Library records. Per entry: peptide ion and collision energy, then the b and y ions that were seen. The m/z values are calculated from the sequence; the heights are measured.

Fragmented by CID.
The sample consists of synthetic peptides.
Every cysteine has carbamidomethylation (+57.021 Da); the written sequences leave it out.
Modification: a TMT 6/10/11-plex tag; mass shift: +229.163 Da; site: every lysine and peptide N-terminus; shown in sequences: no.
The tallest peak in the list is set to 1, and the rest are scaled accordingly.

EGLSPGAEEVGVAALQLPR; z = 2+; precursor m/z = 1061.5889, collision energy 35
```
359.213 0.110 "b1"
385.256 0.020 "y3"
416.234 0.190 "b2"
513.314 0.040 "y4"
529.318 0.350 "b3"
616.350 0.530 "b4"
626.398 0.050 "y5"
697.436 0.080 "y6"
713.403 0.040 "b5"
753.917 0.010 "y15++"
768.473 0.180 "y7"
770.425 0.090 "b6"
841.462 0.120 "b7"
867.541 0.050 "y8"
882.486 0.010 "y18++"
924.562 0.310 "y9"
970.504 0.170 "b8"
1023.631 0.240 "y10"
1099.547 0.230 "b9"
1152.674 0.240 "y11"
1198.615 0.150 "b10"
1255.637 0.110 "b11"
1281.716 0.140 "y12"
1352.753 0.080 "y13"
1354.705 0.130 "b12"
1409.775 0.140 "y14"
1425.742 0.080 "b13"
1496.779 0.070 "b14"
1506.828 1.000 "y15"
1593.859 0.280 "y16"
1609.864 0.050 "b15"
1706.944 0.030 "y17"
1737.922 0.050 "b16"
1763.965 0.140 "y18"
1851.006 0.050 "b17"
1948.059 0.020 "b18"
```

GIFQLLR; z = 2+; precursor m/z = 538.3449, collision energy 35
```
175.119 0.270 "y1"
287.192 0.110 "b1"
288.203 0.040 "y2"
338.711 0.010 "y5++"
395.253 0.040 "y6++"
400.276 0.240 "b2"
401.287 0.090 "y3"
547.344 0.210 "b3"
675.403 0.810 "b4"
676.414 0.510 "y5"
788.487 1.000 "b5"
789.498 0.440 "y6"
901.571 0.630 "b6"
```